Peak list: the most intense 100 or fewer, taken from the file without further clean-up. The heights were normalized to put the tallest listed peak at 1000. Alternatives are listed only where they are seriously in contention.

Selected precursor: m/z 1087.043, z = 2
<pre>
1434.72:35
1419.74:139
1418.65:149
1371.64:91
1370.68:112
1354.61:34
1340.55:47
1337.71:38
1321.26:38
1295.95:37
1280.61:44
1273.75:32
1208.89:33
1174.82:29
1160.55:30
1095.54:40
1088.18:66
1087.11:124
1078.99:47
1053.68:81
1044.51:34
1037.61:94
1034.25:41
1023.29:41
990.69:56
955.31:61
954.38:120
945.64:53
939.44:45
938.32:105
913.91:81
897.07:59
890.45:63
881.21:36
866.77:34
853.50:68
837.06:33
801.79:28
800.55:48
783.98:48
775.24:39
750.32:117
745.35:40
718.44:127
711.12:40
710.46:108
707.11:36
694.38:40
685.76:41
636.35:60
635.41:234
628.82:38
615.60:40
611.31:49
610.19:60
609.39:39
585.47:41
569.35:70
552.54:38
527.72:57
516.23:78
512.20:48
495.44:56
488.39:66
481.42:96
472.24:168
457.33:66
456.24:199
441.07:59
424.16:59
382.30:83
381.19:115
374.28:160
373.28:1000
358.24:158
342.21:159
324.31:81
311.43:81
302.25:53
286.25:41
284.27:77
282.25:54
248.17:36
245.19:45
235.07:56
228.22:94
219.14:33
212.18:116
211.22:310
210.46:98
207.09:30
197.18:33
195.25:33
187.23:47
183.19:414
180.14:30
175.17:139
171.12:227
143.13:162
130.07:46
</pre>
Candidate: AVLPIM[Oxidation]NPGGGIVGMDFDPTR
P(correct): 50%
Alternative assignments: AVLPIMNPGGGIVGM[Oxidation]DFDPTR 50%
The fragments leave the site open.
Protein's organism: Mycolicibacterium smegmatis
Marked peaks (best match): 175.17 y1; 373.28 y3; 488.39 y4; 635.41 y5; 750.32 y6; 938.32 y8; 1037.61 y9; 1418.65 y14; 171.12 b2; 284.27 b3; 381.19 b4; 143.13 a2; 374.28 y3 iso1; 636.35 y5 iso1; 939.44 y8 iso1; 1419.74 y14 iso1

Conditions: Taxonomy: Mycolicibacterium smegmatis. Protease for the digest: trypsin. The peptides were measured on Orbitrap Fusion. Fragments were measured at unit resolution, so match them within 0.5 m/z.